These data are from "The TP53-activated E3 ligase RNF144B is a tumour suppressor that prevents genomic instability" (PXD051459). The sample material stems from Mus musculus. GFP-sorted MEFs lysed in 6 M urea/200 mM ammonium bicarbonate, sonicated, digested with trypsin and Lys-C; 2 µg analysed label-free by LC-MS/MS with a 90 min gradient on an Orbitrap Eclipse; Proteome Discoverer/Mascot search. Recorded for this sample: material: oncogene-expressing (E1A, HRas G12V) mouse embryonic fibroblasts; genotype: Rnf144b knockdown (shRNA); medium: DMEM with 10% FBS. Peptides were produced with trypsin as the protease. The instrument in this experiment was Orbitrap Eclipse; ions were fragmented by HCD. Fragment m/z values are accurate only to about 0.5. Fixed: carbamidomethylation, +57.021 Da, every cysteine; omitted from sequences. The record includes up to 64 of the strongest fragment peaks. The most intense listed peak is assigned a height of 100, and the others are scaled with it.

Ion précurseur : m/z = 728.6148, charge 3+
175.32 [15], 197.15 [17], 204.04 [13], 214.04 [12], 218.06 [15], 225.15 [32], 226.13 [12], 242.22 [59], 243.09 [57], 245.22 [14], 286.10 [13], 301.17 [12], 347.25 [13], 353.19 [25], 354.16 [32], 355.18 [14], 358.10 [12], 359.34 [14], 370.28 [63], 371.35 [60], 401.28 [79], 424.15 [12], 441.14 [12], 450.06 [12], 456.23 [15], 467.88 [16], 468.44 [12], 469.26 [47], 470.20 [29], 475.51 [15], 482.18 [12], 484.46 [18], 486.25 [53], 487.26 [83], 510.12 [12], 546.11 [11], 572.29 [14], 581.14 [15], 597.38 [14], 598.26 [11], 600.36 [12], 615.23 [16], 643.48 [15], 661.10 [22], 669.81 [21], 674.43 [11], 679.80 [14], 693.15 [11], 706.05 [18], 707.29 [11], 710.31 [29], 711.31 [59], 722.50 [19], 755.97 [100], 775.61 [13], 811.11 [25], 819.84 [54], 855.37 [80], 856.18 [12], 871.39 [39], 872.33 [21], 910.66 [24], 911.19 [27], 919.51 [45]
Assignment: (ac)-SGCQAQGDCCSRPCGAQDK (high)
Mods: acetylation on the N-terminus | Chemical formula: C80H130N30O34S4 | Intensity explained: 21% | Bond coverage: 6 of 18 | From protein: Methylthioribulose-1-phosphate dehydratase (Apip, Q9WVQ5) | Residues: 2-20 | Precursor neutral mass: 2182.823 Da
Peak annotations:
m/z 755.97: y13²⁺
m/z 855.37: y15²⁺
m/z 819.84: y14²⁺
m/z 919.51: y16²⁺
m/z 669.81: y11²⁺
m/z 347.25: b3
m/z 510.12: y9²⁺
m/z 674.43: b6
m/z 546.11: b5